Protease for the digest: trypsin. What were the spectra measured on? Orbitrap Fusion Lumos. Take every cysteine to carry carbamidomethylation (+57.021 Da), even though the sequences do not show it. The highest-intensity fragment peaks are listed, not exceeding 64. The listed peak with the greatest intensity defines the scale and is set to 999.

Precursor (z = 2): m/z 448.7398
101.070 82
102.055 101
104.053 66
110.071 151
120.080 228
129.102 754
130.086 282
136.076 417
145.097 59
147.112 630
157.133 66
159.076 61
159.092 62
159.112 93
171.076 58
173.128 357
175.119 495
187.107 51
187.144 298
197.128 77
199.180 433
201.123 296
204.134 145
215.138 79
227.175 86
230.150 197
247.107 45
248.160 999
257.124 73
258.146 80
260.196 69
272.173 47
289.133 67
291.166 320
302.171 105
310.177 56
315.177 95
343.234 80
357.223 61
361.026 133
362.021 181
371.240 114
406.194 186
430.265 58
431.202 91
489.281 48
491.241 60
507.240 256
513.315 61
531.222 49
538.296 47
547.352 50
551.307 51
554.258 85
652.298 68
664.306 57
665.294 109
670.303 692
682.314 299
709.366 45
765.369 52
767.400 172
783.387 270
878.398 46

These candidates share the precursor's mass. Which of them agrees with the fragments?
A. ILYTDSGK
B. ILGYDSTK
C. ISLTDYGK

Answer: A (ILYTDSGK).

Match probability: 99%
Assignments: y1 at 147.112 | y2 at 204.134 | y3 at 291.166 | y4 at 406.194 | y5 at 507.240 | y6 at 670.303 | y7 at 783.387 | b2 at 227.175 | y1-H2O at 129.102 | y1-NH3 at 130.086 | y2-NH3 at 187.107 | y6-H2O at 652.298 | y7-H2O at 765.369 | a2 at 199.180 | Imm-Y at 136.076